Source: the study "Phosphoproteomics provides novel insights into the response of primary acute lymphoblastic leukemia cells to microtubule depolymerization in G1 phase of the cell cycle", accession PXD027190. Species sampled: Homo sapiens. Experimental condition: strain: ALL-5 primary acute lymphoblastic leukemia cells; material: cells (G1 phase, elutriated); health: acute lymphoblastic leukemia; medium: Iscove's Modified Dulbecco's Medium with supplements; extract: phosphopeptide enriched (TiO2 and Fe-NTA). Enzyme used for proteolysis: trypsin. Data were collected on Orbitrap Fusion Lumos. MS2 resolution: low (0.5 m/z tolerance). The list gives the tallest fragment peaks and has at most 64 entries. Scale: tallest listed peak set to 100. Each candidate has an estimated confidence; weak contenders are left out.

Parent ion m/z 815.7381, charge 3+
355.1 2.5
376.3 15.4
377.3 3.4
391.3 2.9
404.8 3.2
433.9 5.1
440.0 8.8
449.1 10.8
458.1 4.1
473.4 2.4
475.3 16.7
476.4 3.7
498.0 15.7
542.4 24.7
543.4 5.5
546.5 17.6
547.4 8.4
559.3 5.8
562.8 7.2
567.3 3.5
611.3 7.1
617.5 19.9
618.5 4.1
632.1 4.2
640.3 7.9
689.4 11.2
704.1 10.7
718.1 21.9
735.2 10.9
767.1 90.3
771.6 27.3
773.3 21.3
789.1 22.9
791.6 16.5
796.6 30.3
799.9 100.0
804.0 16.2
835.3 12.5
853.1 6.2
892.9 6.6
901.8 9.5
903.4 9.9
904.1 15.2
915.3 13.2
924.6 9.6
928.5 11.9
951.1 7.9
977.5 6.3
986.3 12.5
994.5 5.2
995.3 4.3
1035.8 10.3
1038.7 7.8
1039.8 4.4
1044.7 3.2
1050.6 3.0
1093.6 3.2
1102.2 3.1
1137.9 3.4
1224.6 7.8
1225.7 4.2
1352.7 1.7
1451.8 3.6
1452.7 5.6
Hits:
  (+229.16)-RSS(+79.97)PAADVQGENFC(+57.02)AAVK(+229.16), 90%
  (+229.16)-RS(+79.97)SPAADVQGENFC(+57.02)AAVK(+229.16), 10%
Modified residues: a TMT 6/10/11-plex tag on the N-terminus, phosphorylation on S3, carbamidomethylation on C14 and a TMT 6/10/11-plex tag on K18 | Formula: C95[13C]8H168N27[15N]2O35PS | Precursor error: -0.0 ppm | Share of listed intensity explained: 36% | Protein: Leukocyte immunoglobulin-like receptor subfamily B member 4 (LILRB4, Q8NHJ6) | Species: Homo sapiens | Order not shown by the fragments: R1-S2, P4-A5, A6-D7, G10-E11
Peak annotations (top candidate):
mz,ion
376.3,y1
377.3,y1 M+1
391.3,b6-H3PO4++
404.8,b5++
449.1,b7-H3PO4++
473.4,b2
475.3,y2
476.4,y2 M+1
498.0,b7++
542.4,b3-H3PO4
543.4,b3-H3PO4 M+1
546.5,y3
562.8,b9-H3PO4++
611.3,b9++
617.5,y4
618.5,y4 M+1
640.3,b3
704.1,b11++
835.3,b13++
901.8,b15-H3PO4++
903.4,y15++
915.3,b14++
924.6,y6
994.5,b7
1035.8,b17++
1038.7,y7
1039.8,y7 M+1
1093.6,b8
1224.6,y9
1225.7,y9 M+1
1352.7,y10
1451.8,y11